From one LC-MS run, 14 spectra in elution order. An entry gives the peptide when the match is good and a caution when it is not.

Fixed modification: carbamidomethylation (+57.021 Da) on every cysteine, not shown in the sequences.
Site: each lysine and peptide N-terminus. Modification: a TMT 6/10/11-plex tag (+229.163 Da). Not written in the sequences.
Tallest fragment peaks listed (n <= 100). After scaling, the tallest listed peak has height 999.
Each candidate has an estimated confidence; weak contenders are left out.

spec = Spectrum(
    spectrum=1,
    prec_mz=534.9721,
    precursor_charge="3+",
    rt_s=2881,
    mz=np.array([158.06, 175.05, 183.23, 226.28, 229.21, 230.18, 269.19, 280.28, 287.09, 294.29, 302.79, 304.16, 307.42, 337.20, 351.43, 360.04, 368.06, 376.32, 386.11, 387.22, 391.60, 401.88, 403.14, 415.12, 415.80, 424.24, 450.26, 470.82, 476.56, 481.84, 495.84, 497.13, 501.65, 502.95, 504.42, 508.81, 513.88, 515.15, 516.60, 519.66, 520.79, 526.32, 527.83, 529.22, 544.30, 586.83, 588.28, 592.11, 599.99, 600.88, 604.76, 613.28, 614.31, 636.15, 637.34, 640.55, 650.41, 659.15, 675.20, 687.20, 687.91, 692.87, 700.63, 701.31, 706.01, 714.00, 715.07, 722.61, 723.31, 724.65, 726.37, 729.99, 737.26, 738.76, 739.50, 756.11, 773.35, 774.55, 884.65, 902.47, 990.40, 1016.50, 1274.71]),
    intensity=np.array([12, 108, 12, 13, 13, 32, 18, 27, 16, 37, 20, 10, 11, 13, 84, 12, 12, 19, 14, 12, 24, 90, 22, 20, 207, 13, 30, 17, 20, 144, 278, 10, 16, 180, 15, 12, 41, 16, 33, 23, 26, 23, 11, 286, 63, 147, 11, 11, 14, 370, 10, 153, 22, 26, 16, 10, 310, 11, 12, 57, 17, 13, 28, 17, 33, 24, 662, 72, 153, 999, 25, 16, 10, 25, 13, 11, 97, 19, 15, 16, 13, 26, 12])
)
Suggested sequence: KNQ(+0.98)CPIVER
Probability: 95%
Matched peaks:
| m/z | ion |
|---|---|
| 175.05 | y1 |
| 294.29 | b1^2 |
| 351.43 | b2^2 |
| 403.14 | y3 |
| 415.80 | b3^2 |
| 495.84 | b4^2 |
| 529.22 | p-H2O^3 |
| 544.30 | b5^2 |
| 600.88 | b6^2 |
| 613.28 | y5 |
| 614.31 | y5 13C |
| 650.41 | b7^2 |
| 706.01 | b8-H2O^2 |
| 715.07 | b8^2 |
| 773.35 | y6 |
| 1016.50 | y8 |

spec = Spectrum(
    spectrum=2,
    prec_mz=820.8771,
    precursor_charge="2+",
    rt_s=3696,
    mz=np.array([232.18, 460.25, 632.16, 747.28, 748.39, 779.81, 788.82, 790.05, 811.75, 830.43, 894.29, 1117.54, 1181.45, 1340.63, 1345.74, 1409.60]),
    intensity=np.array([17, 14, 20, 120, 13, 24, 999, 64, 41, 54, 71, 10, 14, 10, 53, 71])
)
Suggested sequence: AAMEM(+15.99)N(+0.98)GTEIDGR
Probability: 85%
Close rivals: AAM(+15.99)EMN(+0.98)GTEIDGR (prob. 15%)
Matched peaks for the first candidate:
| m/z | ion |
|---|---|
| 232.18 | y2 |
| 460.25 | y4 |
| 747.28 | y7 |
| 748.39 | y7 13C |
| 811.75 | p-H2O^2 |
| 894.29 | b6 |
| 1181.45 | b9 |
| 1409.60 | b11 |

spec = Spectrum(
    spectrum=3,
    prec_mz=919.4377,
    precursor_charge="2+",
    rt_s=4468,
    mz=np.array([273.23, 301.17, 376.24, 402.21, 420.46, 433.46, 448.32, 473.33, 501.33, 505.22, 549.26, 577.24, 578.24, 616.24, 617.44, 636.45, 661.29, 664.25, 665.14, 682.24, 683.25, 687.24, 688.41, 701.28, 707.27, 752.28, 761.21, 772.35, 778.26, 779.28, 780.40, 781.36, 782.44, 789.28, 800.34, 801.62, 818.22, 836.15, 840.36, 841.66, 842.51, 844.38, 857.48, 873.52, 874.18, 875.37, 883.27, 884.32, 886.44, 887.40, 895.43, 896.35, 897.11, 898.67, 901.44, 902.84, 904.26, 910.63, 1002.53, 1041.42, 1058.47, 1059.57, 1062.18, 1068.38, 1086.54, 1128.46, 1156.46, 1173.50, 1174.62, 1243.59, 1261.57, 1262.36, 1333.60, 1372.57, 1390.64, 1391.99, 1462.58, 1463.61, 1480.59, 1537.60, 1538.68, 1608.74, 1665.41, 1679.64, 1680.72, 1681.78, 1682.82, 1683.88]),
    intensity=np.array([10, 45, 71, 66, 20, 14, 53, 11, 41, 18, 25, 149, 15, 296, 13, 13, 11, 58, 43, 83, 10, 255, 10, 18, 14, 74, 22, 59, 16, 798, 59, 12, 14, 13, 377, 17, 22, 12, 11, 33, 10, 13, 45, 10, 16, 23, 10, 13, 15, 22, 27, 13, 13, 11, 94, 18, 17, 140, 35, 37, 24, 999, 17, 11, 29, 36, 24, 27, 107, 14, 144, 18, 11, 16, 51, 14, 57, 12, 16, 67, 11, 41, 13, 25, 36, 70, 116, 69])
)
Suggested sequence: AFESN(+0.98)GSYSCEK
Probability: 99%
Matched peaks:
| m/z | ion |
|---|---|
| 301.17 | b1 |
| 376.24 | y1 |
| 448.32 | b2 |
| 549.26 | a3 |
| 577.24 | b3 |
| 578.24 | b3 13C |
| 664.25 | b4 |
| 687.24 | y10-H2O^2 or y10-NH3^2 |
| 752.28 | y4 |
| 761.21 | b5-H2O |
| 779.28 | b5 |
| 780.40 | b5 13C |
| 818.22 | b6-H2O |
| 895.43 | a7 |
| 910.63 | p-H2O^2 |
| 1002.53 | y6 |
| 1041.42 | y7-H2O |
| 1058.47 | a8 |
| 1059.57 | y7 |
| 1086.54 | b8 |
| 1173.50 | b9 |
| 1174.62 | y8 |
| 1261.57 | y9 |
| 1390.64 | y10 |
| 1462.58 | b11 |
| 1463.61 | b11 13C |
| 1537.60 | y11 |
| 1538.68 | y11 13C |

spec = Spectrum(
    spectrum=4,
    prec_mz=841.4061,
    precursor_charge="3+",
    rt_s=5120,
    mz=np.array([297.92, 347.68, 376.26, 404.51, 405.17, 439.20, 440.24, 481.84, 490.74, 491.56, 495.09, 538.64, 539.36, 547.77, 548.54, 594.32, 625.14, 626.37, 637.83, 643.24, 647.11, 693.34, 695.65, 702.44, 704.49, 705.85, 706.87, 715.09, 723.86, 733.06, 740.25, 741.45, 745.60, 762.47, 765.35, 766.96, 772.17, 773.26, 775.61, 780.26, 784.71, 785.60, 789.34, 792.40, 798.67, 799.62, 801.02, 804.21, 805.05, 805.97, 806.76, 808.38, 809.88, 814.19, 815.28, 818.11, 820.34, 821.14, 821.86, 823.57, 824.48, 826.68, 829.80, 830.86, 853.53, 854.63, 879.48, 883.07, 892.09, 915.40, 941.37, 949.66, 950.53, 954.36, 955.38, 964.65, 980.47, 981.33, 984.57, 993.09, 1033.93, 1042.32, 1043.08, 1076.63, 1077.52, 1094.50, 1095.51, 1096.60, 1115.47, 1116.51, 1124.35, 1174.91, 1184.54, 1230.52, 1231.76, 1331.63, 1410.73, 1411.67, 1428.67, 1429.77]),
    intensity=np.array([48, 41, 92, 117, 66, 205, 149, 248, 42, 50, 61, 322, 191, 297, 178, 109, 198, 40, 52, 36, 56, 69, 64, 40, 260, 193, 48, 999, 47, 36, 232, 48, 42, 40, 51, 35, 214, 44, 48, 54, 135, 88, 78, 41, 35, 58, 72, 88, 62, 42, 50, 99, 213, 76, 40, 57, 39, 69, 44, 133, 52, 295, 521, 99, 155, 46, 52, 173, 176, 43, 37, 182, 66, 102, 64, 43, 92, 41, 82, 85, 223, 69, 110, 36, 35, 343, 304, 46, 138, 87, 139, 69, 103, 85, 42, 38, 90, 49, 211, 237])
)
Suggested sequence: unassigned

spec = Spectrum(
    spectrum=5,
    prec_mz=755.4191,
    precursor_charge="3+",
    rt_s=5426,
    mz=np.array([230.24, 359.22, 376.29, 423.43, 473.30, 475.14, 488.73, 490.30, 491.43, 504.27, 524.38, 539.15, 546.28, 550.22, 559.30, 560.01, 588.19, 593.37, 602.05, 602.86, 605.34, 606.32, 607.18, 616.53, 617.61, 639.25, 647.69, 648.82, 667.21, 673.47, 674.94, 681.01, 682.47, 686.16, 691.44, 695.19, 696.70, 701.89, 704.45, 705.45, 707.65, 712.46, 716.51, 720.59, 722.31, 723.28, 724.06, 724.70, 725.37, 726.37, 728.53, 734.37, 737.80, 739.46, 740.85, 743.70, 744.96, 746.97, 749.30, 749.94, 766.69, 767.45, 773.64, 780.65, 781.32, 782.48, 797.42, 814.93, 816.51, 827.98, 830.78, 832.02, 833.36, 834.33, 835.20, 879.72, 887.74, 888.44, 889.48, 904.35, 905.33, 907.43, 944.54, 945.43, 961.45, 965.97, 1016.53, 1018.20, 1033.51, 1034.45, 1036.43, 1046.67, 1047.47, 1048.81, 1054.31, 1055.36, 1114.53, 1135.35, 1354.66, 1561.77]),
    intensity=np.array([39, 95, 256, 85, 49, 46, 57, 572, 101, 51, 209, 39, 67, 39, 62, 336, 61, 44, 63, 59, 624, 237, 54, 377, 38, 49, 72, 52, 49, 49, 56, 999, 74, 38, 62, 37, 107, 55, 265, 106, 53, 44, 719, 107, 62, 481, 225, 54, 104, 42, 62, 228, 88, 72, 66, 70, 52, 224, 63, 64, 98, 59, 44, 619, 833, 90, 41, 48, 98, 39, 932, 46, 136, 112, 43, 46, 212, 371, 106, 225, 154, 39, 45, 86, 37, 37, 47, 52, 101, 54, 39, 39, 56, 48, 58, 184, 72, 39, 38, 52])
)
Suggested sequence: EKEMAALEAEVN(+0.98)NK
Probability: 95%
Matched peaks:
| m/z | ion |
|---|---|
| 359.22 | b1 |
| 376.29 | y1 |
| 423.43 | b3^2 |
| 473.30 | y2-NH3 |
| 488.73 | b4^2 |
| 490.30 | y2 |
| 491.43 | y2 13C |
| 524.38 | b5^2 |
| 560.01 | b6^2 |
| 605.34 | y3 |
| 606.32 | y3 13C |
| 616.53 | b7^2 |
| 681.01 | b8^2 |
| 704.45 | y4 |
| 705.45 | y4 13C |
| 716.51 | b2 or b9^2 |
| 781.32 | b10^2 |
| 816.51 | y5-NH3 |
| 830.78 | b11^2 |
| 833.36 | y5 |
| 888.44 | b12^2 |
| 904.35 | y6 |
| 905.33 | y6 13C |
| 1016.53 | y7-NH3 |
| 1033.51 | y7 |
| 1034.45 | y7 13C |

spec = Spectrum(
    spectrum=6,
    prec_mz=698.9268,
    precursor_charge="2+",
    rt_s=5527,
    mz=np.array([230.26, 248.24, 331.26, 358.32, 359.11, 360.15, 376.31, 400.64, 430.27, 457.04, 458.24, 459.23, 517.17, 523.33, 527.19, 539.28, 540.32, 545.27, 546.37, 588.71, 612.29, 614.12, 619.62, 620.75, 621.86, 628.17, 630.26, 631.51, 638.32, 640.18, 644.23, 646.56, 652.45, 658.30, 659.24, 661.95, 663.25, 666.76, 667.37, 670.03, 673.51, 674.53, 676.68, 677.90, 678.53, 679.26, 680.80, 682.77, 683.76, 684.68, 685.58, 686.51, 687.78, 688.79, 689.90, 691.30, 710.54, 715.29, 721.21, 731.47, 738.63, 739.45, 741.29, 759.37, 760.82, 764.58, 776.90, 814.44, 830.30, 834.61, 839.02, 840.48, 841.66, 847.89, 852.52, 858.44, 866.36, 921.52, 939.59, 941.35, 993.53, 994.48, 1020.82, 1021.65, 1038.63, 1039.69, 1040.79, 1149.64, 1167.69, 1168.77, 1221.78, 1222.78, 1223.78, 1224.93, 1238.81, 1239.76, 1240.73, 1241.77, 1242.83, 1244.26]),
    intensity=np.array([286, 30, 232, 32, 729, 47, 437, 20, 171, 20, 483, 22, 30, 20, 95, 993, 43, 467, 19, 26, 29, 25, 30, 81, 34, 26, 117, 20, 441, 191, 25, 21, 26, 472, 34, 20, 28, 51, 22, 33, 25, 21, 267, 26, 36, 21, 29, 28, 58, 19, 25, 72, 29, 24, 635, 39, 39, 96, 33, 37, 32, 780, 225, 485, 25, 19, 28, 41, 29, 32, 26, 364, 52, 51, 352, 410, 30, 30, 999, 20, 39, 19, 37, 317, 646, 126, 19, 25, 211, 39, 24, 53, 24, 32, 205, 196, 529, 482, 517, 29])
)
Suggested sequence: Q(+0.98)VSLTVYK
Probability: 99%
Matched peaks:
| m/z | ion |
|---|---|
| 331.26 | a1 |
| 359.11 | b1 |
| 360.15 | b1 13C |
| 376.31 | y1 |
| 430.27 | a2 |
| 458.24 | b2 |
| 459.23 | b2 13C |
| 527.19 | b3-H2O |
| 539.28 | y2 |
| 540.32 | y2 13C |
| 545.27 | b3 |
| 546.37 | b3 13C |
| 638.32 | y3 |
| 658.30 | b4 |
| 659.24 | b4 13C |
| 689.90 | p-H2O^2 |
| 739.45 | y4 |
| 741.29 | b5-H2O |
| 759.37 | b5 |
| 840.48 | b6-H2O |
| 841.66 | b6-H2O 13C |
| 852.52 | y5 |
| 858.44 | b6 |
| 921.52 | y6-H2O |
| 939.59 | y6 |
| 993.53 | a7 |
| 1021.65 | b7 |
| 1038.63 | y7 |
| 1039.69 | y7 13C |

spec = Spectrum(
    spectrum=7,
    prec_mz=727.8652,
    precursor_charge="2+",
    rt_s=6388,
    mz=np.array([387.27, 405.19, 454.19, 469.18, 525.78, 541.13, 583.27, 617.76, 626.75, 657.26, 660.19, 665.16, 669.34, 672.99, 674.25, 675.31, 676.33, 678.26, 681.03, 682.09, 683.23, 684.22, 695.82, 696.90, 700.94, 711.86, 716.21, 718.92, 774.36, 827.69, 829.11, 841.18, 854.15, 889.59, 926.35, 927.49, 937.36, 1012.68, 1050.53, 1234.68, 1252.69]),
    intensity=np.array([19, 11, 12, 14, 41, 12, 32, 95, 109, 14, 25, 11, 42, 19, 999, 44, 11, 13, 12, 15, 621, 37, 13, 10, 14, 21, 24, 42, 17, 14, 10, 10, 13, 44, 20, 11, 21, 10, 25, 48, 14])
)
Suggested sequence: GETQEYIDSIA
Probability: 90%
Cleavage: one end was not made by the enzyme
Matched peaks:
| m/z | ion |
|---|---|
| 718.92 | p-H2O^2 |
| 937.36 | b6 |
| 1050.53 | b7 |
| 1234.68 | b9-H2O |

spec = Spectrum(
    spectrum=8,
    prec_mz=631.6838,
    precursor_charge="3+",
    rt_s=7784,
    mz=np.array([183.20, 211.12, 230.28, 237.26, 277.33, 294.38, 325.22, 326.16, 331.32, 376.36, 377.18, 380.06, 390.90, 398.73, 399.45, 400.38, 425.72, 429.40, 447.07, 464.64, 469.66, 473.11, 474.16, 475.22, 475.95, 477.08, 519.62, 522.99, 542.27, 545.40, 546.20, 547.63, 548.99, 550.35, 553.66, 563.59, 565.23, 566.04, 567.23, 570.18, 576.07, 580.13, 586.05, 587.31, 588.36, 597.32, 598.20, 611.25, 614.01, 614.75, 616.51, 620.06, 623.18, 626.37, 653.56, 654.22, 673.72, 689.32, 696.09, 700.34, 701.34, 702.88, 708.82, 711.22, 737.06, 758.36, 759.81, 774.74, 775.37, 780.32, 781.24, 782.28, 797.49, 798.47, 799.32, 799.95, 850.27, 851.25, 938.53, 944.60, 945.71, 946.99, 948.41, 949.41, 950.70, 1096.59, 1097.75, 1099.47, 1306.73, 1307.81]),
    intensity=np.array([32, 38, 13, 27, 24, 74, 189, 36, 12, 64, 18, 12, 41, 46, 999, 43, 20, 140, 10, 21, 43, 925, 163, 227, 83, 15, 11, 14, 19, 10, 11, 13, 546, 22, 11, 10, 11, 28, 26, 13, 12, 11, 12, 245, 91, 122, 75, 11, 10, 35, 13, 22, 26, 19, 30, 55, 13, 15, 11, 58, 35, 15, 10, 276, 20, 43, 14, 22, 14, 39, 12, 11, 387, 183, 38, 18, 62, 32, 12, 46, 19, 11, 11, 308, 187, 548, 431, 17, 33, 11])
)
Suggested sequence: not identified

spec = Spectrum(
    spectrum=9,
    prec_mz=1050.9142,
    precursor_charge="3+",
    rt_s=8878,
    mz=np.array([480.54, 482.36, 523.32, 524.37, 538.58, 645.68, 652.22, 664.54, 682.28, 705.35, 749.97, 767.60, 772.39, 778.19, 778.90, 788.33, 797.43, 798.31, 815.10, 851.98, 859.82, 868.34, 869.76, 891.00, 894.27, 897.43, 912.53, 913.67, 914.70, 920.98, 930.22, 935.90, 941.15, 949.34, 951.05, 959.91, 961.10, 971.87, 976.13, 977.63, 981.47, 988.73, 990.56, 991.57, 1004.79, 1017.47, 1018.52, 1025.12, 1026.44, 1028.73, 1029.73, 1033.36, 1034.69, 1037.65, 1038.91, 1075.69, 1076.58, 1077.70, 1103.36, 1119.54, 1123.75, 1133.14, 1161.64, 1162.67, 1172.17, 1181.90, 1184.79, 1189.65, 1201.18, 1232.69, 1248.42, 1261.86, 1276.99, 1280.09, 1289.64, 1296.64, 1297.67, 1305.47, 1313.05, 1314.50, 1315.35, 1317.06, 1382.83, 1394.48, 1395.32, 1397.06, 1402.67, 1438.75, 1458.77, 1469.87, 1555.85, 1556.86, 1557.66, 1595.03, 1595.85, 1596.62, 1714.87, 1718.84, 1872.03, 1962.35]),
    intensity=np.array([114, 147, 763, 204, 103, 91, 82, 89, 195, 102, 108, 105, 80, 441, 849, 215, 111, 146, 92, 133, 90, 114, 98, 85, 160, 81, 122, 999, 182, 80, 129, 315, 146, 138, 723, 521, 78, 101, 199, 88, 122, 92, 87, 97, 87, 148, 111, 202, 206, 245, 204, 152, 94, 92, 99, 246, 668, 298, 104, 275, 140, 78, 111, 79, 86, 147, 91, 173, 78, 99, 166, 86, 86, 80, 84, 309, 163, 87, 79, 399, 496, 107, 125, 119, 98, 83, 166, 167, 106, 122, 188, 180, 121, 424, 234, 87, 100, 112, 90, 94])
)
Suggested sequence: MAPASLLPPATDLSPPTALPGATAGVPPGPR selected as M+1
Probability: 90%
Matched peaks:
| m/z | ion |
|---|---|
| 523.32 | y5 |
| 524.37 | y5 13C |
| 778.90 | y17^2 |
| 913.67 | b7 |
| 914.70 | b7 13C |
| 935.90 | y20^2 |
| 1028.73 | b19-H2O^2 |
| 1037.65 | b19^2 |
| 1076.58 | y12 |
| 1077.70 | y12 13C |
| 1189.65 | y13 |
| 1305.47 | b26-H2O^2 |
| 1314.50 | b26^2 |
| 1458.77 | y16 |
| 1555.85 | y17 |
| 1556.86 | y17 13C |
| 1595.03 | b14 |
| 1595.85 | b14 13C |
| 1872.03 | b17-H2O |

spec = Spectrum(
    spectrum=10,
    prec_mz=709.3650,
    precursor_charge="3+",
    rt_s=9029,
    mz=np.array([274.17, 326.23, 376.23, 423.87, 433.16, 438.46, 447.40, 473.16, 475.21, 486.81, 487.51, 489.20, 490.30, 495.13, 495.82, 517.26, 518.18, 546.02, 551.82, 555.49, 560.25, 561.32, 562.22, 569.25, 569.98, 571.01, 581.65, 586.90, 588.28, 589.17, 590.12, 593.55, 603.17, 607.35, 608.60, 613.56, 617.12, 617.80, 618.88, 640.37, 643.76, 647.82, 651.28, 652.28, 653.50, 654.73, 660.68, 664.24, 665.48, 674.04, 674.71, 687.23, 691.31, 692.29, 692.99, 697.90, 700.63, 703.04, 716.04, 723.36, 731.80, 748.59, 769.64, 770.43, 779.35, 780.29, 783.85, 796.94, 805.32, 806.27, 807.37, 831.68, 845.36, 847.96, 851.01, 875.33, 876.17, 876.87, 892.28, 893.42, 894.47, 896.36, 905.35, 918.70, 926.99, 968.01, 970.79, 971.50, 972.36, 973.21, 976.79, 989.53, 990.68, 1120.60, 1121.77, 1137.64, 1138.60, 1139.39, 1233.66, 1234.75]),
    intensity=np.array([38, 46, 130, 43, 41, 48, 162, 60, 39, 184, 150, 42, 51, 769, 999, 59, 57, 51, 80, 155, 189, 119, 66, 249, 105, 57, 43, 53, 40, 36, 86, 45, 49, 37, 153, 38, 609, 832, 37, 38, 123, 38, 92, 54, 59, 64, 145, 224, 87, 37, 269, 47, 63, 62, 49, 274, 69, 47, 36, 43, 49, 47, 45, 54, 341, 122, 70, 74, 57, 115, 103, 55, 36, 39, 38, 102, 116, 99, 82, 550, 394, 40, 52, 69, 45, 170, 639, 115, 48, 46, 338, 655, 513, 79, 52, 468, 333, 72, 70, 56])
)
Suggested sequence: FLSDNSPFPLDFDQVR
Probability: 99%
Cleavage: one end was not made by the enzyme
Matched peaks:
| m/z | ion |
|---|---|
| 274.17 | y2 |
| 490.30 | b2 |
| 495.13 | y8^2 |
| 517.26 | y4 |
| 569.25 | b8^2 or y9^2 |
| 617.12 | y10^2 |
| 660.68 | y11^2 |
| 664.24 | y5 |
| 674.71 | b10^2 |
| 779.35 | y6 |
| 780.29 | y6 13C |
| 806.27 | b5 |
| 892.28 | y7 |
| 893.42 | b6 |
| 894.47 | b6 13C |
| 971.50 | y8-H2O |
| 972.36 | y8-H2O 13C |
| 976.79 | b15^2 |
| 989.53 | y8 |
| 990.68 | y8 13C |
| 1137.64 | b8 |
| 1138.60 | b8 13C |
| 1233.66 | y10 |

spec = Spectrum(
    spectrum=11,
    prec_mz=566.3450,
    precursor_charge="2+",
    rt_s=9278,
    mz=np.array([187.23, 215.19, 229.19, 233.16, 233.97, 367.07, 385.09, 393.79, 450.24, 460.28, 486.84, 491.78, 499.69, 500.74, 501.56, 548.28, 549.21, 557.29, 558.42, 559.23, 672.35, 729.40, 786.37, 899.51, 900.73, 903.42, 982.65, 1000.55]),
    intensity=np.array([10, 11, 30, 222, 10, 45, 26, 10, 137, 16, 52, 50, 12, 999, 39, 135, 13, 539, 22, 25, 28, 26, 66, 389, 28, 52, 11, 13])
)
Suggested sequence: TLDLGGLTL
Probability: 99%
Cleavage: one end was not made by the enzyme
Matched peaks:
| m/z | ion |
|---|---|
| 233.16 | y2 |
| 385.09 | y4-H2O |
| 557.29 | p-H2O^2 |
| 559.23 | b3 |
| 672.35 | b4 |
| 729.40 | b5 |
| 786.37 | b6 |
| 899.51 | b7 |
| 1000.55 | b8 |

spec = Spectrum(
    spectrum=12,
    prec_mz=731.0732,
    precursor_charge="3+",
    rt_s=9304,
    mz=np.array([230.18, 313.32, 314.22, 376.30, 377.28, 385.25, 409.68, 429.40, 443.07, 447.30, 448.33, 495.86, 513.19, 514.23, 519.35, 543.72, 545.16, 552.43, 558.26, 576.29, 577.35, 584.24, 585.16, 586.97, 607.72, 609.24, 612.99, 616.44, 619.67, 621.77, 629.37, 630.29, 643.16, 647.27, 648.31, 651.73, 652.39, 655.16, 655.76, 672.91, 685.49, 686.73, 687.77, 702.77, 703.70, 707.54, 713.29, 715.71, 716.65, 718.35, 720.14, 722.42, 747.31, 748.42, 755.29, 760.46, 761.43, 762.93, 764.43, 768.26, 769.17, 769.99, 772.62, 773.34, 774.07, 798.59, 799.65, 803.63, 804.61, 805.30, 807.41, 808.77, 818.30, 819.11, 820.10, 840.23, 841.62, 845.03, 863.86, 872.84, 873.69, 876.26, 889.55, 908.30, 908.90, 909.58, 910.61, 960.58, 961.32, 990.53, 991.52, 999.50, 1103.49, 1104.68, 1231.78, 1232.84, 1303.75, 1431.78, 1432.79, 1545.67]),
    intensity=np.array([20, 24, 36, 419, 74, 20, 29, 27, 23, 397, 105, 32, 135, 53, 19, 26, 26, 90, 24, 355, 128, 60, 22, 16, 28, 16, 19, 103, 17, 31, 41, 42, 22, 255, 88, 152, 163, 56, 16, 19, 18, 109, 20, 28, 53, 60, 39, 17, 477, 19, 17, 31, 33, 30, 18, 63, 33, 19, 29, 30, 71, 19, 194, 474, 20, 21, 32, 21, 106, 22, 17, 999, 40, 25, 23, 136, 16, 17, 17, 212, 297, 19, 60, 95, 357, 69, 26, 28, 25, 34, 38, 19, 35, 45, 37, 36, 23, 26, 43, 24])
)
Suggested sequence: AFADLAGDLQAQ(+0.98)LAEAK
Probability: 98%
Matched peaks:
| m/z | ion |
|---|---|
| 376.30 | y1 |
| 377.28 | y1 13C |
| 447.30 | y2 |
| 495.86 | b8^2 |
| 552.43 | b9^2 |
| 576.29 | y3 |
| 577.35 | y3 13C |
| 616.44 | b10^2 |
| 629.37 | y4-H2O |
| 647.27 | y4 |
| 648.31 | y4 13C |
| 651.73 | b11^2 |
| 716.65 | b12^2 |
| 760.46 | y5 |
| 761.43 | y5 13C |
| 773.34 | b13^2 |
| 808.77 | b14^2 |
| 872.84 | b15^2 or y15^2 |
| 889.55 | y6 |
| 908.90 | b16^2 |
| 960.58 | y7 |
| 990.53 | b8 |
| 1103.49 | b9 |
| 1231.78 | b10 |
| 1232.84 | b10 13C |
| 1431.78 | b12 |

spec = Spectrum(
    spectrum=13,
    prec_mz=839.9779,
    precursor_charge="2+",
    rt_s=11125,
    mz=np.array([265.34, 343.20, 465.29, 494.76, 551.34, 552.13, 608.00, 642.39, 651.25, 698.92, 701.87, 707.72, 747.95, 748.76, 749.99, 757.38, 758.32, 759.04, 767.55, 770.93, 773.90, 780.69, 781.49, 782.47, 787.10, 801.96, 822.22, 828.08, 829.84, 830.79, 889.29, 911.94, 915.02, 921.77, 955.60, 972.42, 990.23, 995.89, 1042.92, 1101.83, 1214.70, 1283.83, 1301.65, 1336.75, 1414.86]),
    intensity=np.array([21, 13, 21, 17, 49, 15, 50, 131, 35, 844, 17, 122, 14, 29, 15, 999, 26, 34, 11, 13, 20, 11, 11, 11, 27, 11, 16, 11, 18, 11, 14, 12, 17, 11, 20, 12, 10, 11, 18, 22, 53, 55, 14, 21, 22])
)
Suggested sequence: IISSENDLISIVF
Probability: 90%
Cleavage: one end was not made by the enzyme
Matched peaks:
| m/z | ion |
|---|---|
| 265.34 | y2 |
| 465.29 | y4 |
| 1101.83 | b8 |
| 1214.70 | b9 |
| 1283.83 | b10-H2O |
| 1336.75 | y12 |
| 1414.86 | b11 |

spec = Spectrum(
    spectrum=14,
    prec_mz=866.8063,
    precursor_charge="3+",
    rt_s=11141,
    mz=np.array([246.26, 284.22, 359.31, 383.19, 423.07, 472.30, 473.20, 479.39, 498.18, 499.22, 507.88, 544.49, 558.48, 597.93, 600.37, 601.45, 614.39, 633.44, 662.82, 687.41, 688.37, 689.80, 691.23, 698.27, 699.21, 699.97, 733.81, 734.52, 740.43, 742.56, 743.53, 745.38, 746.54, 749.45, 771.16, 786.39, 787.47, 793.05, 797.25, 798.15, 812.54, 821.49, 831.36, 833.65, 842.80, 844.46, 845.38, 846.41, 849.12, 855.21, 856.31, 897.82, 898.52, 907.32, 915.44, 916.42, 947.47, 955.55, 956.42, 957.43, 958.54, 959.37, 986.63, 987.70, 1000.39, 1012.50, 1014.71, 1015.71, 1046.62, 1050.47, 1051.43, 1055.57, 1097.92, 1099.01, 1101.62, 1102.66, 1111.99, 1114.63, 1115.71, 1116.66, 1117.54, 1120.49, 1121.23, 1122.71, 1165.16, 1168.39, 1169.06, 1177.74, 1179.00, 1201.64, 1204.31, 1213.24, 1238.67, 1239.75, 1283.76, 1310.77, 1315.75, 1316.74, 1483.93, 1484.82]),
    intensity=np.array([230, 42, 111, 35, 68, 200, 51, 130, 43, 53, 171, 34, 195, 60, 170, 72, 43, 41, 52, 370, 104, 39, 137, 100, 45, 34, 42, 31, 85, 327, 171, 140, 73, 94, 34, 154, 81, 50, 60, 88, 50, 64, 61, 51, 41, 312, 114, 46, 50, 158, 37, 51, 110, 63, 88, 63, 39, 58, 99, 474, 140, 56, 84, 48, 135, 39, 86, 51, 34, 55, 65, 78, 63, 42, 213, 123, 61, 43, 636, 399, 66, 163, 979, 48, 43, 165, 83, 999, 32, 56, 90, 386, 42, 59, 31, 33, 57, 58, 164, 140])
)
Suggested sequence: GLVDMVLGTPADVDAEVSQLLAR
Probability: 99%
Cleavage: one end was not made by the enzyme
Matched peaks:
| m/z | ion |
|---|---|
| 246.26 | y2 |
| 359.31 | y3 |
| 472.30 | y4 |
| 473.20 | y4 13C |
| 479.39 | b7^2 |
| 507.88 | b8^2 |
| 558.48 | b9^2 |
| 600.37 | y5 |
| 601.45 | y5 13C |
| 614.39 | b4 |
| 687.41 | y6 |
| 688.37 | y6 13C |
| 740.43 | b13-H2O^2 |
| 742.56 | y14^2 |
| 745.38 | b5 |
| 746.54 | b5 13C |
| 749.45 | b13^2 |
| 786.39 | y7 |
| 787.47 | y7 13C |
| 793.05 | y15^2 |
| 798.15 | b14-H2O^2 |
| 821.49 | y16^2 |
| 844.46 | b6 |
| 845.38 | b6 13C |
| 915.44 | y8 |
| 916.42 | y8 13C |
| 947.47 | b17-H2O^2 |
| 956.42 | b17^2 |
| 957.43 | b7 |
| 958.54 | b7 13C |
| 986.63 | y9 |
| 987.70 | y9 13C |
| 1000.39 | b18^2 |
| 1014.71 | b8 |
| 1015.71 | b8 13C |
| 1050.47 | y20^2 |
| 1101.62 | y10 |
| 1102.66 | y10 13C |
| 1115.71 | b9 |
| 1116.66 | b9 13C |
| 1120.49 | b20^2 |
| 1168.39 | b21-H2O^2 |
| 1283.76 | b11 |
| 1315.75 | y12 |
| 1316.74 | y12 13C |

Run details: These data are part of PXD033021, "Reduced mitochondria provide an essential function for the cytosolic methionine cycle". Taxonomy: Paratrimastix pyriformis. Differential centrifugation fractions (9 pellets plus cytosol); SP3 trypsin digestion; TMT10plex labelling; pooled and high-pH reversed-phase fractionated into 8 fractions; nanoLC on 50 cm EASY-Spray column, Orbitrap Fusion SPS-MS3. Sample details: material: cells; tmt channels: differential centrifugation subcellular fractions (LOPIT). The protease here was trypsin. The instrument was Orbitrap Fusion, and the fragmentation method was CID. Fragments were measured at unit resolution, so match them within 0.5 m/z.